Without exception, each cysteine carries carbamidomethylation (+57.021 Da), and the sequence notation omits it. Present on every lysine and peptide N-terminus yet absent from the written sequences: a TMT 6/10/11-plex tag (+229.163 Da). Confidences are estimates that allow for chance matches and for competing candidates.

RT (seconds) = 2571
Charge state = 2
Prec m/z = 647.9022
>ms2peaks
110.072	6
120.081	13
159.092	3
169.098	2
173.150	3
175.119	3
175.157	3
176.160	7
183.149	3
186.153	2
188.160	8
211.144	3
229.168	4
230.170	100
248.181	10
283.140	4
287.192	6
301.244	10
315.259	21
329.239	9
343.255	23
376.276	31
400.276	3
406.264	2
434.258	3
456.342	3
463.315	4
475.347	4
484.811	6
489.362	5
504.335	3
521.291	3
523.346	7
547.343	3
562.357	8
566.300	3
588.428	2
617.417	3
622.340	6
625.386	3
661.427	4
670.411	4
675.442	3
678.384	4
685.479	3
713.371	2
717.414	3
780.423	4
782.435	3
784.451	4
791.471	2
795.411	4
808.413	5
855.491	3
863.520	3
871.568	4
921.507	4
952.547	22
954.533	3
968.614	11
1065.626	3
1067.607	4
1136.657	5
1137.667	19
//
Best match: LPANFFK (0.99)
PTMs: only the fixed ones; Chemical formula: C58[13C]8H101N11[15N]2O13; Monoisotopic mass: 1293.7851 Da; Precursor error: +3.7 ppm; Share of listed intensity explained: 50%; Bond coverage: 6 of 6; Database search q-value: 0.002; Protein: C->U-editing enzyme APOBEC-2 (APOBEC2, Q9Y235); Precursor neutral mass: 1293.790 Da; Order not shown by the fragments: none
Annotation: 376.276 = y1 | 523.346 = y2 | 670.411 = y3 | 784.451 = y4 | 855.491 = y5 | 952.547 = y6 | 343.255 = b1 | 625.386 = b4 | 315.259 = a1 | 283.140 = int(PAN) | 120.081 = imm. F | 230.170 = tag ion
Looks chimeric with: GFSTWLK, charge 2, m/z 648.89; its peaks: 434.258 = b2 | 489.362 = y2 | 521.291 = b3 | 622.340 = b4 | 675.442 = y3 | 863.520 = y5 | 921.507 = b6

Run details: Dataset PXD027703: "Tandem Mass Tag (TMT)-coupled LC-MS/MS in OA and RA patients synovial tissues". This one is from Homo sapiens. Conditions of this sample: run type: fraction series; material: synovial tissue; mixed groups: rheumatoid arthritis pools and osteoarthritis pools; extract: high pH reversed-phase peptide fraction. For digestion, trypsin was used. Measured on Q Exactive (HCD).